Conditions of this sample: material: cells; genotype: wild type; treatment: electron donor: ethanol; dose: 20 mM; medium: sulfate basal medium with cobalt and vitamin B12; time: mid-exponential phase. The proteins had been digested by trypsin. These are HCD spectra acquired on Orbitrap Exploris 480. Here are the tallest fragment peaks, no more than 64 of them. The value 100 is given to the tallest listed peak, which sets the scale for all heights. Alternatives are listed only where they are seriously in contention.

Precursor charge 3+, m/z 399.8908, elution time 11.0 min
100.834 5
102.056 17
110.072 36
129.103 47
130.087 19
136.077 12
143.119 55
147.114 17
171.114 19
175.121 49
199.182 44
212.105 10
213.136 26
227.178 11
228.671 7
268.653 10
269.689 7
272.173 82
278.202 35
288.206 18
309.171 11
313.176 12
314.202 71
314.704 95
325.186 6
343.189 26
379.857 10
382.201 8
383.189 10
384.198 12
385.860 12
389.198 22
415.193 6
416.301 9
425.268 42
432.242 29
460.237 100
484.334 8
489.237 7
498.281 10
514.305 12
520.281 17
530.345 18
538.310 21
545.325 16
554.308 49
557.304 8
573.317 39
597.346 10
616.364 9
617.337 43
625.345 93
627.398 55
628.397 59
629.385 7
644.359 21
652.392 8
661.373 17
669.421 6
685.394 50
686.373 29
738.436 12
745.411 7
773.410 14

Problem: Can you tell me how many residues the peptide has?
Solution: The peptide has 10 residues.

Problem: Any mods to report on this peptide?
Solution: No.

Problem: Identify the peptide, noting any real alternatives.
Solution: RTMAIAEHLR, 99%

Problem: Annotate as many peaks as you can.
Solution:
102.056,Imm-E
110.072,Imm-H
175.121,y1
213.136,y3^2
268.653,y4-H2O^2
288.206,y2
313.176,y5^2
389.198,b3
425.268,y3
432.242,a4
460.237,b4
545.325,a5
554.308,y4
573.317,b5
616.364,a6
625.345,y5
644.359,b6
738.436,y6
745.411,a7
773.410,b7